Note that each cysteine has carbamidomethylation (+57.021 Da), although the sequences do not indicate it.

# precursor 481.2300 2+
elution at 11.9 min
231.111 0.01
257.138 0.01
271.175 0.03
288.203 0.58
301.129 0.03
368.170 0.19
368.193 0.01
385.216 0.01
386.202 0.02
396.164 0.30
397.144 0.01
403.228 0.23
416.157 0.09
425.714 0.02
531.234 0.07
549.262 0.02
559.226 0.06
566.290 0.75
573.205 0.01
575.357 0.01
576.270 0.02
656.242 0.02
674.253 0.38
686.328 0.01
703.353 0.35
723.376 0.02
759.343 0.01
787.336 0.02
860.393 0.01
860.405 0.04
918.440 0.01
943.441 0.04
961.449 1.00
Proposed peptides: {"(pyro)-EFHYDIR": 0.90}
PTMs: cyclisation to pyroglutamate on the N-terminus; Molecular formula: C45H60N12O12; Calculated mass: 960.4454 Da; Precursor mass error: +0.1 ppm; Intensity explained: 95%; Backbone bonds with an ion: 6 of 6; Source protein: 2,3-bisphosphoglycerate-dependent phosphoglycerate mutase (gpmA, B2UQ72); Neutral mass: 960.445 Da; Residues the ladder does not order: none
Matched peaks: 288.203 [y2]; 403.228 [y3]; 566.290 [y4]; 703.353 [y5]; 425.714 [y6 2+]; 396.164 [b3]; 559.226 [b4]; 674.253 [b5]; 787.336 [b6]; 271.175 [y2-NH3]; 385.216 [y3-H2O]; 386.202 [y3-NH3]; 549.262 [y4-NH3]; 686.328 [y5-NH3]; 656.242 [b5-H2O]; 231.111 [a2]; 368.170 [a3]; 531.234 [a4]; 759.343 [a6]; 961.449 [prec]; 301.129 [internal HY]; 416.157 [internal HYD]

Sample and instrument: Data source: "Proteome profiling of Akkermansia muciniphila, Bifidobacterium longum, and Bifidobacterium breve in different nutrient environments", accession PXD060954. The biological source of the sample is Akkermansia muciniphila ATCC BAA-835. The digestion used trypsin. Which instrument? timsTOF Pro.